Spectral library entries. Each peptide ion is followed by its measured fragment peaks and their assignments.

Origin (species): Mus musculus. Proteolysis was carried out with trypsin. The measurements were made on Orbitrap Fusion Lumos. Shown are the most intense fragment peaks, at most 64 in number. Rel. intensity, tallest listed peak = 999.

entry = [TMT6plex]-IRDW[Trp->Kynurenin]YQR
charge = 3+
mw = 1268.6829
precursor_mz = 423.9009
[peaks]
m=1113.568 h=82; m=984.544 h=75; m=939.524 h=192; m=910.415 h=95 <y6-NH3>; m=804.456 h=196 <b4>;
m=771.341 h=135 <y5>; m=690.439 h=197; m=682.371 h=309; m=664.360 h=77; m=657.423 h=122;
m=656.314 h=159 <y4>; m=639.288 h=194 <y4-NH3>; m=631.408 h=646; m=614.382 h=595 <b3>; m=597.355 h=141 <b3-NH3>;
m=572.359 h=61; m=542.396 h=179; m=517.365 h=123; m=505.317 h=69; m=499.354 h=95 <b2>;
m=482.328 h=165 <b2-NH3>; m=480.312 h=218; m=475.343 h=190; m=474.284 h=68; m=466.240 h=545 <y3>;
m=457.332 h=70; m=452.317 h=140; m=449.214 h=71 <y3-NH3>; m=408.252 h=276; m=376.275 h=360;
m=360.280 h=171; m=343.254 h=556 <b1>; m=315.259 h=377 <a1>; m=304.232 h=56; m=303.177 h=285 <y2>;
m=291.112 h=109; m=288.238 h=66; m=286.150 h=272 <y2-NH3>; m=272.135 h=87; m=268.140 h=105;
m=256.149 h=70; m=248.187 h=151; m=233.195 h=419; m=230.170 h=862 <cleaved tag>; m=229.170 h=54;
m=226.118 h=54; m=217.169 h=488; m=205.169 h=341; m=191.153 h=999; m=188.159 h=56;
m=181.097 h=114; m=177.099 h=465; m=175.118 h=636 <y1>; m=174.119 h=89; m=174.054 h=588;
m=161.090 h=58; m=158.092 h=167 <y1-NH3>; m=146.060 h=653; m=136.075 h=381 <immonium Y>; m=120.044 h=139;
m=116.070 h=130; m=115.086 h=119; m=112.087 h=151 <immonium R-NH3>; m=110.071 h=120
$$$$
Certainty: 0.90

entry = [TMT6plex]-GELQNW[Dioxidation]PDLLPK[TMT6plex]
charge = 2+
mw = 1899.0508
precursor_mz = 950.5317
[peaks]
m=1795.303 h=68; m=1779.424 h=67; m=1592.952 h=56; m=1428.733 h=94; m=1416.303 h=60;
m=1314.647 h=98 <b9>; m=1281.637 h=53; m=1201.568 h=167 <b8>; m=1191.149 h=56; m=989.487 h=108 <b6>;
m=961.493 h=150 <a6>; m=911.589 h=76; m=897.245 h=56; m=853.435 h=51; m=798.227 h=60;
m=788.446 h=140; m=771.423 h=122 <b5>; m=699.500 h=70 <y4>; m=678.154 h=106; m=657.376 h=163 <b4>;
m=596.229 h=240; m=586.410 h=66 <y3>; m=571.834 h=54; m=529.318 h=98 <b3>; m=523.205 h=81;
m=521.198 h=91; m=501.323 h=144 <a3>; m=473.328 h=999 <y2>; m=442.627 h=59; m=418.625 h=55;
m=416.234 h=339 <b2>; m=407.712 h=54; m=388.239 h=159 <a2>; m=376.275 h=128 <y1>; m=341.087 h=147;
m=323.076 h=94; m=321.295 h=58; m=317.202 h=80; m=287.191 h=95 <b1>; m=271.733 h=58;
m=235.382 h=52; m=230.170 h=301 <cleaved tag>; m=219.668 h=56; m=213.086 h=70 <PD internal>; m=174.055 h=95;
m=168.501 h=50; m=167.767 h=61; m=163.690 h=49; m=162.788 h=42; m=153.439 h=39;
m=148.039 h=103; m=148.010 h=188; m=143.653 h=44; m=142.841 h=42; m=136.021 h=44;
m=124.662 h=38; m=120.974 h=36; m=118.832 h=34; m=114.083 h=33; m=111.919 h=34;
m=111.446 h=39; m=111.177 h=31; m=109.947 h=32; m=104.129 h=34
$$$$
Certainty: 0.90